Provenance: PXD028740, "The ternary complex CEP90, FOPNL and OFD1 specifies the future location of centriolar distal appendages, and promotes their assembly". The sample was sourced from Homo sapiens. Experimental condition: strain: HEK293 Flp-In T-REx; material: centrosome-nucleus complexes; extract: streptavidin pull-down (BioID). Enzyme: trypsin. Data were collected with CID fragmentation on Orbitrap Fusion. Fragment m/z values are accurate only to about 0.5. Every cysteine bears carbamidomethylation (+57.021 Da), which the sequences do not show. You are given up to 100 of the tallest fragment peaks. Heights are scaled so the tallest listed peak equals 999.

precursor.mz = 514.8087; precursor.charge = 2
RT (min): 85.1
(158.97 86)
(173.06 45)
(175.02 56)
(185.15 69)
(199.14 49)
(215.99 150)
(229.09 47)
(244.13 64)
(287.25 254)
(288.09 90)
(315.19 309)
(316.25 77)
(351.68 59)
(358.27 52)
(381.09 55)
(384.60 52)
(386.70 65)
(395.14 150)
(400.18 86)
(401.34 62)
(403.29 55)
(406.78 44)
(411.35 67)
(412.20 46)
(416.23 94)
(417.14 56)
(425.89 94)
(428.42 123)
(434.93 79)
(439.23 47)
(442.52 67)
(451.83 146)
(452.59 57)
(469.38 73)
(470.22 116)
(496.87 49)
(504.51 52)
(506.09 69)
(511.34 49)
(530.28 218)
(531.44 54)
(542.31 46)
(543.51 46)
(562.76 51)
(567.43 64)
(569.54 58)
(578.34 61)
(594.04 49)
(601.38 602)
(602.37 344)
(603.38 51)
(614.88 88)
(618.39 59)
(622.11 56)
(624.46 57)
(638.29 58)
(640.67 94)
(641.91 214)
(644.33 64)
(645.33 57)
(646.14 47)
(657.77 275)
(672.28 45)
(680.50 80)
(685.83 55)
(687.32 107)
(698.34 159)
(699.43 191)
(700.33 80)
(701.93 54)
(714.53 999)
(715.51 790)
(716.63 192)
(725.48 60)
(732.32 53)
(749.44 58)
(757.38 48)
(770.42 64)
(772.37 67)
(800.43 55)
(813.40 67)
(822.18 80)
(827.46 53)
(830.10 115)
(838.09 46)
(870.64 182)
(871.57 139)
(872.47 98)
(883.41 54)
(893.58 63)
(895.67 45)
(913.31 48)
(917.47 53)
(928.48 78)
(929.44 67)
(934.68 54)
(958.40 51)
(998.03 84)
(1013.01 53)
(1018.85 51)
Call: TGGVIAEILR (very strong)
PTMs: none | Elemental formula: C45H81N13O14 | Theoretical neutral mass: 1027.6026 Da | Precursor error: +0.2 ppm | Source protein: Nucleolar protein 56 (NOP56, O00567) | Organism: Homo sapiens | Precursor neutral mass: 1027.603 Da | Peptide ends: one end was not made by the enzyme
Peak assignments:
- 714.53: y6
- 601.38: y5
- 315.19: b4
- 287.25: a4
- 530.28: y4
- 870.64: y8
- 215.99: b3
- 428.42: b5
- 158.97: b2
- 175.02: y1
- 531.44: y4 isotope